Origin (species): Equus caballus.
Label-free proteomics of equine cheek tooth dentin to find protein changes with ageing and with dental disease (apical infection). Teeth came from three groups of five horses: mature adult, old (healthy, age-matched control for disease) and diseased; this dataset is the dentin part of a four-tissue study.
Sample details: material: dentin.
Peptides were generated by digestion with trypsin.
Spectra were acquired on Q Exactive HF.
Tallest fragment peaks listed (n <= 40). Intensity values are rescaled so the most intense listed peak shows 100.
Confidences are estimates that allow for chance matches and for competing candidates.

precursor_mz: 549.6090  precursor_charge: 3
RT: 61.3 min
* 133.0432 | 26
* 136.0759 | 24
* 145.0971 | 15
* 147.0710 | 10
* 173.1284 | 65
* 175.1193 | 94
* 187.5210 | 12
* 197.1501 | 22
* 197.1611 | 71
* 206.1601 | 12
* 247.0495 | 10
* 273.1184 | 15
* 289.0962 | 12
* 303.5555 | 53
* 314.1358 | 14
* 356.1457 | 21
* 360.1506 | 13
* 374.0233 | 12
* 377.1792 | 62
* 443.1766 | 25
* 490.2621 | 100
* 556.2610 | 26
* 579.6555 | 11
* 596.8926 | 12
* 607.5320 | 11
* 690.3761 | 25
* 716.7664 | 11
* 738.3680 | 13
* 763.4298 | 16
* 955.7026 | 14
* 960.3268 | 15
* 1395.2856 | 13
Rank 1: SPQ(deam)ELLC(cam)GASLISDR
Estimated confidence: 95%
Alternatives: none close
Theoretical neutral mass: 1645.7981 Da | Error: +4.3 ppm | Backbone bonds with an ion: 7 of 14 | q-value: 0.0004 | Measured neutral mass: 1645.805 Da | Order taken from the database: S1-Q3, L6-A9, S10-L11, S13-D14
Peak identities: 490.2621 (y4+) | 175.1193 (y1+) | 377.1792 (y3+) | 133.0432 (imm(C(cam))) | 556.2610 (b5+) | 690.3761 (y6+) | 443.1766 (b4+) | 356.1457 (internal-PQ(deam)E) | 273.1184 (y2-NH3+) | 314.1358 (b3+) | 360.1506 (y3-NH3+) | 289.0962 (internal-C(cam)GA)